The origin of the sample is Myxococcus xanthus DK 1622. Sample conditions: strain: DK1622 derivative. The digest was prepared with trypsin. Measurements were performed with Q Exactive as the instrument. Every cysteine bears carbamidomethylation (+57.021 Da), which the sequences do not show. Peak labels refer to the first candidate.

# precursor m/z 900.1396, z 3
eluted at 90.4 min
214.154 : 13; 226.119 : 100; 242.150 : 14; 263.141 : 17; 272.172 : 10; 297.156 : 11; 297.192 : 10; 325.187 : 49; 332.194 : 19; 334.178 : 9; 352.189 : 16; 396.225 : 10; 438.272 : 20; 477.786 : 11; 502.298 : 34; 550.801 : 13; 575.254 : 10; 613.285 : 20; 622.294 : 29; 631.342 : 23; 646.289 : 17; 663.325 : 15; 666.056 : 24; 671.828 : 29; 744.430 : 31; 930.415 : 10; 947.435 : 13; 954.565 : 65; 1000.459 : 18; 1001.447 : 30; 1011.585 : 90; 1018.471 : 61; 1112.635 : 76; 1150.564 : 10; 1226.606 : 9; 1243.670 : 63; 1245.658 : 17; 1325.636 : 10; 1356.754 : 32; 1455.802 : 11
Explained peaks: y3 +NAK = 332.194 | y5 +GL = 502.298 | y6 +E = 631.342 | y7 +L = 744.430 | y9 +PI = 954.565 | y9^2 = 477.786 | y10 +G = 1011.585 | y11 +T = 1112.635 | y12 +M = 1243.670 | y13 +I = 1356.754 | b2 +QL = 242.150 | b8 = 947.435 | b9 +A = 1018.471 | b11^2 +PQ = 622.294 | b12^2 +V = 671.828 | b8-NH3 = 930.415 | b9-H2O = 1000.459 | b9-NH3 = 1001.447 | b11-H2O^2 = 613.285 | b12-NH3 = 1325.636 | b12-NH3^2 = 663.325 | a2 = 214.154 | int(PQ) = 226.119 | int(APQ) = 297.156 | int(PQV) = 325.187 | int(APQV) = 396.225 | int(PQVI) = 438.272
Best hit: QLMKEEGMAPQVIMTGPILEGLNAK
Certainty: near certain
Error: +2.4 ppm | Intensity explained: 84% | Cleavages seen: 13 of 24 | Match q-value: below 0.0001 | Taxon: Myxococcus xanthus | Residues the ladder does not order: Q1-L2, M3-M8, P10-Q11, P17-I18, G21-L22, N23-K25